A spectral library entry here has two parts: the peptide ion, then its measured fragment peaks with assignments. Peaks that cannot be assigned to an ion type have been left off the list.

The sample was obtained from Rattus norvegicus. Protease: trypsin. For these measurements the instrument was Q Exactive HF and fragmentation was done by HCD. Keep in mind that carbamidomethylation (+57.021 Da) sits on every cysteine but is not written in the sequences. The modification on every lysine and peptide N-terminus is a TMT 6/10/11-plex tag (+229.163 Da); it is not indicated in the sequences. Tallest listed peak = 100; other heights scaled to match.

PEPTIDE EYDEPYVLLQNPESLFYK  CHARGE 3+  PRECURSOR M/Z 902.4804
101.0714; 7 [immonium Q]
120.0810; 7 [immonium F]
136.0758; 8 [immonium Y]
199.1077; 6 [internal EP-CO]
199.1811; 10 [internal LL-CO]
212.1028; 7 [internal NP]
213.1599; 5 [internal VL]
227.1034; 18 [internal EP]
227.1748; 9 [internal LL]
230.1711; 14 [tag ion]
233.1285; 6 [internal PY-CO]
242.1504; 14 [internal LQ]
243.1090; 13 [internal QN]
261.1246; 3 [internal PY]
296.1240; 15 [internal PES-H2O]
314.1341; 12 [internal PES]
341.1444; 5 [internal NPE]
355.2335; 5 [internal LLQ]
356.1929; 8 [internal LQN]
359.2115; 4 [b1]
360.1903; 4 [internal PYV]
376.2763; 61 [y1]
427.2225; 3 [internal PESL]
469.2785; 3 [internal LLQN]
522.2770; 4 [b2]
539.3406; 76 [y2]
547.8062; 4 [y7-H2O 2+]
556.8154; 13 [y7 2+]
637.3030; 23 [b3]
668.8540; 3 [y9-H2O 2+]
686.4089; 79 [y3]
766.3464; 65 [b4]
799.4952; 24 [y4]
863.3955; 6 [b5]
886.5265; 36 [y5]
997.5583; 5 [y6-H2O]
998.4677; 9 [a6]
1015.5688; 9 [y6]
1026.4648; 82 [b6]
1097.5387; 10 [a7]
1112.6223; 100 [y7]
1125.5312; 84 [b7]
1210.6241; 6 [a8]
1226.6631; 28 [y8]
1238.6167; 54 [b8]
1337.6920; 6 [y9-NH3]
1351.7010; 21 [b9]
1467.8113; 4 [y10]
1479.7584; 12 [b10]
1593.8065; 12 [b11]
Assignment confidence: very high, 99%